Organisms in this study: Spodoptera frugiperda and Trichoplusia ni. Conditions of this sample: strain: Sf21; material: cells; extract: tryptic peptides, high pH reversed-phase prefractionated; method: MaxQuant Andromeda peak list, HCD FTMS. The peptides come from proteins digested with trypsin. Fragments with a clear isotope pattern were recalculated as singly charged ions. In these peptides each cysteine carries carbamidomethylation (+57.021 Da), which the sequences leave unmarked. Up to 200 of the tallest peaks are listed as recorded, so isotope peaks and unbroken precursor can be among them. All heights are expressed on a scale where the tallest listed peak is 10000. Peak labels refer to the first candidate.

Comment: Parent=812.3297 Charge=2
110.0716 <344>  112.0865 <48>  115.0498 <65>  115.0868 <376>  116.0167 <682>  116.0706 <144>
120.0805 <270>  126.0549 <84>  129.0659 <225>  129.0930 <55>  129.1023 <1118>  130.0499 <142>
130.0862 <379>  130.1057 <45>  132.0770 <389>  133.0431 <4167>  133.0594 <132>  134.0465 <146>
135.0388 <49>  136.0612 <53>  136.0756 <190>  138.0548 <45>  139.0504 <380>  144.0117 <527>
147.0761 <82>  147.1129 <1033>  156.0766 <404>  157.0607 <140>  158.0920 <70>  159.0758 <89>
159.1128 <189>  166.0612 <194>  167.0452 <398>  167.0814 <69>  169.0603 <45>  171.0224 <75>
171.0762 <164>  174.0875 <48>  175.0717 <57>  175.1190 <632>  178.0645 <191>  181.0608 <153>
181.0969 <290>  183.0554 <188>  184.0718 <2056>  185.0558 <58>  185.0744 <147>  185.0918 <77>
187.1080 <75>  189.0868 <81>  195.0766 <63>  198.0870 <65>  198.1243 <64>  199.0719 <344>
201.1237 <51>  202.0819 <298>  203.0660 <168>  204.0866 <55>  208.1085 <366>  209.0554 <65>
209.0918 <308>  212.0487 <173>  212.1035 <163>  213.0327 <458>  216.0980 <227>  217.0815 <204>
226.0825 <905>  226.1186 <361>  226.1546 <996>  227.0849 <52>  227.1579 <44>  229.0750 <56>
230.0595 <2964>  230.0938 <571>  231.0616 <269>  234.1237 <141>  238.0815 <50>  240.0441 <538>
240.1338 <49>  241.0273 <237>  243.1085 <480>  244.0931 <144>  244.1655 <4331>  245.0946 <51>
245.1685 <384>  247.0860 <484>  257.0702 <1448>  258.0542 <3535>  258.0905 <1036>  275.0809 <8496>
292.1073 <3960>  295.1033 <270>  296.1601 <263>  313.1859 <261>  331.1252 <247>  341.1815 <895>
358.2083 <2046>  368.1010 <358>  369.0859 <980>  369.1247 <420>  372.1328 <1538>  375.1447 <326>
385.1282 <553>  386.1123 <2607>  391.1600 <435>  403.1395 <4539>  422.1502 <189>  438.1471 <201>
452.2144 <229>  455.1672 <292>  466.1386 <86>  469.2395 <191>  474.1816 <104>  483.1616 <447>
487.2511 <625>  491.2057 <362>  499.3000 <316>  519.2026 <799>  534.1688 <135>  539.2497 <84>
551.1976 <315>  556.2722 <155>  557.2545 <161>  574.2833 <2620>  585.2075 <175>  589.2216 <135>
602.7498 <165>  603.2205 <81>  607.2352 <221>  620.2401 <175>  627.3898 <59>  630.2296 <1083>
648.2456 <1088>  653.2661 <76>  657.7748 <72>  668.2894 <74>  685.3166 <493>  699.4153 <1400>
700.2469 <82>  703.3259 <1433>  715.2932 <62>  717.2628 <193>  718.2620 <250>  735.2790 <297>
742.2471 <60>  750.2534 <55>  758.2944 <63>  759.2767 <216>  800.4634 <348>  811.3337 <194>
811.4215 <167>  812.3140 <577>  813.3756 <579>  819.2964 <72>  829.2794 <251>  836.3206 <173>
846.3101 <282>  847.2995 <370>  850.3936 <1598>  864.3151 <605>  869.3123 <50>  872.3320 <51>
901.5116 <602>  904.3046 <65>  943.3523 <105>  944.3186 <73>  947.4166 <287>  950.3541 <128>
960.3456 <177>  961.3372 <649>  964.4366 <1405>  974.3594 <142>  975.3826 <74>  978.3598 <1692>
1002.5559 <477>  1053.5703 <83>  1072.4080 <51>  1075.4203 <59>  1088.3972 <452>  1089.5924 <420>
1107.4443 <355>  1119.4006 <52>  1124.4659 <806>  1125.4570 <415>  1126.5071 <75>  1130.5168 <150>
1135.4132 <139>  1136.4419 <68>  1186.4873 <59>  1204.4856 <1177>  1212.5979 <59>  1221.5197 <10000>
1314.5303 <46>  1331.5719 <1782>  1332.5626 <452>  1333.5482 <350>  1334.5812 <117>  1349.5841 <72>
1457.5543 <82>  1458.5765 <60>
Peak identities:
120.08,imm F
129.10,y1-H2O
130.09,y1-NH3
130.11,y1-H2O M+1
133.04,a1
134.05,a1 M+1
147.11,y1
189.09,internal-ES-CO
198.12,internal-QP-CO
199.07,internal-ES-H2O
212.10,internal-NP
216.10,internal-EN-CO
217.08,internal-ES
226.08,internal-EN-H2O
226.12,internal-QP
226.15,y2-H2O
227.08,internal-EN-H2O M+1
227.16,y2-H2O M+1
230.09,internal-PC-CO
243.11,internal-NQ
244.09,internal-EN
244.17,y2
245.09,internal-EN M+1
245.17,y2 M+1
247.09,a2
257.07,b2-H2O
258.05,b2-NH3
258.09,internal-PC
275.08,b2
331.13,internal-SEN
341.18,y3-NH3
358.21,y3
372.13,internal-PCN
375.14,a3
385.13,b3-H2O
386.11,b3-NH3
391.16,internal-NFE
403.14,b3
422.15,internal-CNF
469.24,y4-H2O
483.16,b4-NH3
487.25,y4
519.20,internal-PCNF
556.27,y5-H2O
557.25,y5-NH3
574.28,y5
602.75,y10-NH3++
648.25,internal-PCNFE
685.32,y6-H2O
703.33,y6
735.28,internal-PCNFES
850.39,y7
904.30,b7-NH3
947.42,y8-NH3
964.44,y8
1107.44,y9-NH3
1119.40,b9-H2O
1124.47,y9
1204.49,y10-NH3
1221.52,y10
1331.57,y11-H2O
1349.58,y11
Leading candidate: CNQPCNFESENPK, 0.99
Mods: only the fixed ones
Chemical formula: C65H98N20O25S2
Calculated monoisotopic mass: 1622.6453 Da
Error: -0.3 ppm
Intensity explained: 64%
Cleavages seen: 11 of 12
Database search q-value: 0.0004
Protein's organism: Spodoptera frugiperda
Observed mass: 1622.645 Da